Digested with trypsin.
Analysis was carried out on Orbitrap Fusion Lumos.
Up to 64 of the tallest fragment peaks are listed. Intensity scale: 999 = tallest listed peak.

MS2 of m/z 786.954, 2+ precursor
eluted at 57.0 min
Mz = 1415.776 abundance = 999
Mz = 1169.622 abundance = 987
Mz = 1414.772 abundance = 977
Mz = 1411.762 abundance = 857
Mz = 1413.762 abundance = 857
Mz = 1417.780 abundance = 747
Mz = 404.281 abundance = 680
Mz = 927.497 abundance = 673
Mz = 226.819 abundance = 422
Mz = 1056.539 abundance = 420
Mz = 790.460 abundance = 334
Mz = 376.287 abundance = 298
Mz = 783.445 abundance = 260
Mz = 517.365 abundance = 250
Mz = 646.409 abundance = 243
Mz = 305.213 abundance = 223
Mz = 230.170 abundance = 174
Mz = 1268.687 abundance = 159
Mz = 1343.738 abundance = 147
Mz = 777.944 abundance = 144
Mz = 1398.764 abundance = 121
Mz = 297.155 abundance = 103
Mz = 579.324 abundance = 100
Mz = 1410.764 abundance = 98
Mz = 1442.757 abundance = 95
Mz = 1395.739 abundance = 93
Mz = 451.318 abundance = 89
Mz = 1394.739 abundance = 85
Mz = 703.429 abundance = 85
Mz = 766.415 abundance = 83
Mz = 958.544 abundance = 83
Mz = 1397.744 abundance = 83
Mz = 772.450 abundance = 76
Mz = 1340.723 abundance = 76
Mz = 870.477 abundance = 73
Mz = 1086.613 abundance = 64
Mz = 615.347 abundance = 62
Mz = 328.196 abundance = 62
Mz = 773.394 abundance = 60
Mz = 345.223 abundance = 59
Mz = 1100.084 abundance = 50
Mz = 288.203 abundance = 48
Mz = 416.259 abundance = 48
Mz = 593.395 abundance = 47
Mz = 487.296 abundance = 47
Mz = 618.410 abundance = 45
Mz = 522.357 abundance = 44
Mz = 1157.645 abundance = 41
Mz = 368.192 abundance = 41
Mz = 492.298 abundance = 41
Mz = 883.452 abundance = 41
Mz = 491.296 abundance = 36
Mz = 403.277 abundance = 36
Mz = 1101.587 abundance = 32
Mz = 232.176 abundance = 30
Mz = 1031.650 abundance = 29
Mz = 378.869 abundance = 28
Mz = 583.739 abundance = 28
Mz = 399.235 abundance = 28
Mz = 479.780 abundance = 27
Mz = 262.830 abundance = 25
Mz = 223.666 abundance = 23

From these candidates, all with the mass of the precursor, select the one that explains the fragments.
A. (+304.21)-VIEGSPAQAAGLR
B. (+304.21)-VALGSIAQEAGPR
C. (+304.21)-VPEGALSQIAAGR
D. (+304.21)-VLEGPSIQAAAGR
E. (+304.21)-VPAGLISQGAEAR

A, peptide (+304.21)-VIEGSPAQAAGLR. Matched fragment ions of the b and y series: 17 for A, 3 for B, 7 for C, 9 for D and 3 for E.

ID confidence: very strong
Peak annotations:
- 288.203: y2
- 297.155: int PAQ
- 305.213: intact tag
- 328.196: y3-NH3
- 345.223: y3
- 368.192: int PAQA
- 376.287: a1
- 399.235: y4-NH3
- 404.281: b1
- 416.259: y4
- 487.296: y5
- 517.365: b2
- 618.410: a3
- 646.409: b3
- 703.429: b4
- 766.415: y8-NH3
- 772.450: b5-H2O
- 777.944: precursor-H2O++
- 783.445: y8
- 790.460: b5
- 870.477: y9
- 927.497: y10
- 958.544: b7
- 1056.539: y11
- 1086.613: b8
- 1157.645: b9
- 1169.622: y12
- 1268.687: b11-NH3